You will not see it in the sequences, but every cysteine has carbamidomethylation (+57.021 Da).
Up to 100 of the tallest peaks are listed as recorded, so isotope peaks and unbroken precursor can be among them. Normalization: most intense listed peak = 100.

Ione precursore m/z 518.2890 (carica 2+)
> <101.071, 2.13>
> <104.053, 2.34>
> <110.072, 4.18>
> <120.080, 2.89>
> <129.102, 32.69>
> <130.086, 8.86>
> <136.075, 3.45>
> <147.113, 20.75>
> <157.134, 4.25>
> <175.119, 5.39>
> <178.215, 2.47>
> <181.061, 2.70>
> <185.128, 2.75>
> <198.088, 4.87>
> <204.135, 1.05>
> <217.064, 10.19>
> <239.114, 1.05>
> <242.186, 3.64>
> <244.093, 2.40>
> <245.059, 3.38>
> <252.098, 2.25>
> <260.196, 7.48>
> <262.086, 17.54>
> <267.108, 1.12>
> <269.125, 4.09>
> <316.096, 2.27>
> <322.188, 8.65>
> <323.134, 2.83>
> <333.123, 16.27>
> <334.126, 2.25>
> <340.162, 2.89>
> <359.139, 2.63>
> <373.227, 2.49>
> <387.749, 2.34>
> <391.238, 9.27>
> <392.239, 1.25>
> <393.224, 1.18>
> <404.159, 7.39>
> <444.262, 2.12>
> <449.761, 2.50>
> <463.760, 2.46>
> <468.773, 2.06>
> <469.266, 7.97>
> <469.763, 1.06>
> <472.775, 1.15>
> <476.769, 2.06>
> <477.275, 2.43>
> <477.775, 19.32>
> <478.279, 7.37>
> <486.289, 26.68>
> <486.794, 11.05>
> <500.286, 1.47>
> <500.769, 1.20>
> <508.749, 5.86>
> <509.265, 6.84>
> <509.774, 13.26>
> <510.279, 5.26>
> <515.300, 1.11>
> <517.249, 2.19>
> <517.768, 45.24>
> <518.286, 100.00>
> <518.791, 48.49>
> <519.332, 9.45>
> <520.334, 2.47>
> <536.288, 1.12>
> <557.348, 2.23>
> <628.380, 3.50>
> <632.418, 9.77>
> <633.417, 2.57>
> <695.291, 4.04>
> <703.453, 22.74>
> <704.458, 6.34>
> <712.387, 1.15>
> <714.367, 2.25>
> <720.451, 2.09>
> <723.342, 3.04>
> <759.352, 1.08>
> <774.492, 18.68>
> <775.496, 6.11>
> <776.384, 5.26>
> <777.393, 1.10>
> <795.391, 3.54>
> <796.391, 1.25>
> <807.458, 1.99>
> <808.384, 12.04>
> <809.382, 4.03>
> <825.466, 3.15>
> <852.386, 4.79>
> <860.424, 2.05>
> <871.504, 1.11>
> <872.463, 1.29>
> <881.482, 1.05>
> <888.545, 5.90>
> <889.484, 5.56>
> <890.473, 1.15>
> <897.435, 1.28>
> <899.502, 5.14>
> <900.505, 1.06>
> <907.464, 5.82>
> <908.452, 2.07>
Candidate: M(+15.99)NAAIKMLK
Match confidence: secure, 99%
Molecular formula: C44H82N12O12S2; Calculated mass: 1034.5617 Da; Mass error: +1.7 ppm; Share of listed intensity explained: 63%; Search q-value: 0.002
Identified fragments: immonium M = 104.053 | y1-H2O = 129.102 | y1-NH3 = 130.086 | y1 = 147.113 | internal AI-CO = 157.134 | internal AI = 185.128 | b2-CH4SO = 198.088 | y2-H2O = 242.186 | b2-NH3 = 245.059 | y2 = 260.196 | b2 = 262.086 | b3-CH4SO = 269.125 | b3-NH3 = 316.096 | b3 = 333.123 | b3 M+1 = 334.126 | b4-CH4SO = 340.162 | y3-H2O = 373.227 | y7++ = 387.749 | y3 = 391.238 | y3 M+1 = 392.239 | b4 = 404.159 | internal AIKM = 444.262 | p-CH4SO++ = 486.289 | p-CH4SO++ M+1 = 486.794 | p-NH3++ = 509.774 | p-NH3++ M+1 = 510.279 | p++ = 518.286 | p++ M+1 = 518.791 | y5 = 632.418 | y5 M+1 = 633.417 | y6 = 703.453 | y6 M+1 = 704.458 | b7-CH4SO = 712.387 | b7-NH3 = 759.352 | y7 = 774.492 | y7 M+1 = 775.496 | b7 = 776.384 | b7 M+1 = 777.393 | b8-CH4SO = 825.466 | y8-NH3 = 871.504

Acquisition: Recorded for this sample: run type: standard; material: synthetic tryptic peptide pool. These are HCD spectra acquired on Orbitrap Fusion ETD. Source: synthetic peptides.